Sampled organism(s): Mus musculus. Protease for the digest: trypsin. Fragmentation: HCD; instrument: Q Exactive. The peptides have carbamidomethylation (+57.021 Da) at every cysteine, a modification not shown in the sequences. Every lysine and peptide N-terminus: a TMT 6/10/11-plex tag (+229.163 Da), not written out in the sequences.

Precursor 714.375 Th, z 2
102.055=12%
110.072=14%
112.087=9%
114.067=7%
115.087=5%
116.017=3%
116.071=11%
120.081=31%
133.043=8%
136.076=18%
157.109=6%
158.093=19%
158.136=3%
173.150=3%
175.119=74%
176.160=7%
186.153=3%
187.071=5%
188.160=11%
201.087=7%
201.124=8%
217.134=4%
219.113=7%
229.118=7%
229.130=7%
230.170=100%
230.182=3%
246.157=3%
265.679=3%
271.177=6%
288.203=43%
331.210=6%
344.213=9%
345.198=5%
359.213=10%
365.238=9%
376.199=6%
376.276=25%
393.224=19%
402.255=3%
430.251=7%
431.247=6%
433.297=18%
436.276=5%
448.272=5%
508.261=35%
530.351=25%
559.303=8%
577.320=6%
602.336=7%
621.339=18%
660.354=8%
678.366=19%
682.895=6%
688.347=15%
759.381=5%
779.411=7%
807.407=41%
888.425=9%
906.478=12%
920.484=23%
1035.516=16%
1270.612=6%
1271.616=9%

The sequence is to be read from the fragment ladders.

The neutral mass calculated from the precursor m/z 714.375 and charge 2+ is 1426.735 Da.

Series: y; read from: C-terminus; start: water plus a proton (19.018):
y1 175.119: +156.101 = R
y2 246.157: +71.038 = A
y3 393.224: +147.067 = F
y ion 920.484: +527.260 = a gap of unknown composition
Intact peptide (MH+) less the final y ion: 507.26 = a gap consistent with D + Y, or F + M, or M + M(+15.99), after taking off the terminal +229.16

Beginning at a proton (1.007), read the b ions from the N-terminus:
b2 508.261: +507.254 = a gap consistent with D + Y, or F + M, or M + M(+15.99), after taking off the terminal +229.16
b3 621.339: +113.078 = L/I
b4 678.366: +57.027 = G
b5 807.407: +129.041 = E
b6 906.478: +99.071 = V
b7 1035.516: +129.038 = E
Beyond the last b ion, up to the whole peptide (MH+, less water): 374.22 = a gap of unknown composition

Reading, N- to C-terminus: [507.254]LGEVEFAR (unresolved stretches are given as masses). Any L could be I.

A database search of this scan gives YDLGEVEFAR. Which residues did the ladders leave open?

Gap 507.254 -> (+229.16)-YD (507.253)
Calculated mass 1426.730 Da; observed 1426.735 Da.

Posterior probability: 99%
Interpreted peaks: 230.170: tag ion; 175.119: y1+; 807.407: b5+; 508.261: b2+; 120.081: imm. F; 920.484: y8+; 678.366: b4+; 158.093: y1-NH3+; 393.224: y3+; 621.339: b3+; 136.076: imm. Y; 1035.516: b7+; 102.055: imm. E; 906.478: b6+; 112.087: imm. R-NH3; 365.238: a1+; 660.354: b4-H2O+; 201.124: internal-DL-CO; 779.411: a5+; 229.118: internal-DL; 229.130: y2-NH3+; 219.113: internal-FA; 157.109: y1-H2O+; 376.199: y3-NH3+; 187.071: internal-GE; 246.157: y2+